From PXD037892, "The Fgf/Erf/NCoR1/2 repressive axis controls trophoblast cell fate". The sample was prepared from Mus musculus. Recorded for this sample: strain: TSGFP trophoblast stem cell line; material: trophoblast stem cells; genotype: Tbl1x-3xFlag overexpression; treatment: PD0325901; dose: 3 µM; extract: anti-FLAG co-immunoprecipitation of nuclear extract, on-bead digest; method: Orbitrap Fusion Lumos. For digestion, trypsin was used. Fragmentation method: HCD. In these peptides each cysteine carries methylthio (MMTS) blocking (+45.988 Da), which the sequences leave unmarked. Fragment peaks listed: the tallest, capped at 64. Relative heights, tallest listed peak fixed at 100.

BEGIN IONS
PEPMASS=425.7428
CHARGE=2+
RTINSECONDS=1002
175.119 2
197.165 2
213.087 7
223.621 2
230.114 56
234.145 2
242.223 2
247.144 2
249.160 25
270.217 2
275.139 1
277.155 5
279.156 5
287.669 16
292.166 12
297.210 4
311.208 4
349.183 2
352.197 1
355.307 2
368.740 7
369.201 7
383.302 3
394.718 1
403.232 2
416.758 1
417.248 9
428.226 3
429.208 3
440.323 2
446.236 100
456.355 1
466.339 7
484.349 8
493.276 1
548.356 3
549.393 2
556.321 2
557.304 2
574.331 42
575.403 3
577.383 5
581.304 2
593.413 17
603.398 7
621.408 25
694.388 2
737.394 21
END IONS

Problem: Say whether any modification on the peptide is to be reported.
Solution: No, none.

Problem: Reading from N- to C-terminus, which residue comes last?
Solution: Arginine (R)

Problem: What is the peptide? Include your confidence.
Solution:
1. IYKPSSR - 0.99

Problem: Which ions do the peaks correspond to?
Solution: 175.119 y(1), 223.621 y(4)^2, 249.160 a(2), 277.155 b(2), 279.156 y(5)-NH3^2, 287.669 y(5)^2, 292.166 internal-YK, 349.183 y(3), 369.201 y(6)^2, 428.226 y(4)-H2O, 429.208 y(4)-NH3, 446.236 y(4), 556.321 y(5)-H2O, 557.304 y(5)-NH3, 574.331 y(5), 737.394 y(6)